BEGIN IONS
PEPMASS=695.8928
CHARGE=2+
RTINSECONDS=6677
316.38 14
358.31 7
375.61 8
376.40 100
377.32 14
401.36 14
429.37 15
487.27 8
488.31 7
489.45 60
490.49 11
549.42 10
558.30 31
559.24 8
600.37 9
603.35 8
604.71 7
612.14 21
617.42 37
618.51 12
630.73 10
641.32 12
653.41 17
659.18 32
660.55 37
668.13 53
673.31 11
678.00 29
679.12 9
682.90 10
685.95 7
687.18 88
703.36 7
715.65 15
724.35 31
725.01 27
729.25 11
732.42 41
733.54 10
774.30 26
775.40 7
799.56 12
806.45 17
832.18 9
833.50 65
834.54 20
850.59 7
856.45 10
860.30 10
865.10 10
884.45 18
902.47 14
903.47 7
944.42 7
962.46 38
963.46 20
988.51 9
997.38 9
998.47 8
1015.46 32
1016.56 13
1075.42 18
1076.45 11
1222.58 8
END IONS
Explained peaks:
ion	m/z
y1	376.40
y2	489.45
y3	617.42
y4	732.42
y5	833.50
y6	962.46
y7	1075.42
y8	1222.58
y8++	612.14
y9++	660.55
b3	316.38
b4	429.37
b5	558.30
b6	659.18
b7	774.30
b8	902.47
b9	1015.46
y1-H2O	358.31
y3-NH3	600.37
y6-H2O	944.42
b6-H2O	641.32
b8-H2O	884.45
b9-H2O	997.38
a4	401.36
precursor-H2O++	687.18
y1 M+1	377.32
y2 M+1	490.49
b5 M+1	559.24
y3 M+1	618.51
y4 M+1	733.54
b7 M+1	775.40
y5 M+1	834.54
b8 M+1	903.47
y6 M+1	963.46
b9 M+1	1016.56
y7 M+1	1076.45
Possible peptides: {"APFLETDQLK[+229.1629]": "99%"}
Monoisotopic mass: 1389.7707 Da
Precursor error: +0.3 ppm
Explained intensity: 70%
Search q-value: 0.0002
Precursor neutral mass: 1389.771 Da
Order not shown by the fragments: none

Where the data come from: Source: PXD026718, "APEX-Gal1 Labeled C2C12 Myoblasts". The analysed material came from Mus musculus. Recorded for this sample: strain: C2C12; material: myoblast cells; treatment: APEX-galectin-1 proximity labeling; extract: streptavidin enrichment of biotinylated proteins. Digestion of the proteins employed trypsin. Fragmentation was carried out by CID, with Orbitrap Fusion as the instrument. The fragment scans are low resolution (about ±0.5 m/z).